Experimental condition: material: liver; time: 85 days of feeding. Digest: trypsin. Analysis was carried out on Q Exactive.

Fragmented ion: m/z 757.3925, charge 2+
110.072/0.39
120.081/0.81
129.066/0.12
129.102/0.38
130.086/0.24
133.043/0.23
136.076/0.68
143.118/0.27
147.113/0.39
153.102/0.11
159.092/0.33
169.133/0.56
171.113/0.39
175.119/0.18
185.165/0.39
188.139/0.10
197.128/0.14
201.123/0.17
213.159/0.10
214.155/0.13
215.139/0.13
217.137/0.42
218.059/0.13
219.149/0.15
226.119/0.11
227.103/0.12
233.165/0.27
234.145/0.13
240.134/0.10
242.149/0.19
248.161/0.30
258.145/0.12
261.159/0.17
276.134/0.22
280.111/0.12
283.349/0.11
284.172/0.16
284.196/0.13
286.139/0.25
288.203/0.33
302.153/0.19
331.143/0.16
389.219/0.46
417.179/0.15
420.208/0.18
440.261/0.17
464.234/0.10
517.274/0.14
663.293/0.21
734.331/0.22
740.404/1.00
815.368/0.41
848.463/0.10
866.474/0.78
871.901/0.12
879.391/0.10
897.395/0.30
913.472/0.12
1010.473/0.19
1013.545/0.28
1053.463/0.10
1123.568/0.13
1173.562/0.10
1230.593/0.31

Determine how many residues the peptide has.
Residues: 14.

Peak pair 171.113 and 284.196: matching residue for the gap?
The residue mass of leucine or isoleucine (L/I) is 113.084, which matches the gap of 113.083.

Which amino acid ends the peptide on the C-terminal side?
It is lysine (K).

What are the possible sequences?
GLLGC(+57.02)FPDTIGVHK
Estimated probability: 0.99

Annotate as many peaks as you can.
147.113 -> y1, 284.172 -> y2, 440.261 -> y4, 866.474 -> y8, 1013.545 -> y9, 1173.562 -> y10, 1230.593 -> y11, 171.113 -> b2, 284.196 -> b3, 129.102 -> y1-H2O, 130.086 -> y1-NH3, 848.463 -> y8-H2O, 153.102 -> b2-H2O, 143.118 -> a2, 331.143 -> internal LGC(+57.02), 110.072 -> imm. H, 120.081 -> imm. F, 133.043 -> imm. C(cam)
Apparently also in the isolation window: IMGLDLPDGGHLTHGYMTDTK, 3+, precursor 758.03. Ions: 248.161 -> y2, 302.153 -> b3, 464.234 -> y4, 740.404 -> b7, 1053.463 -> y9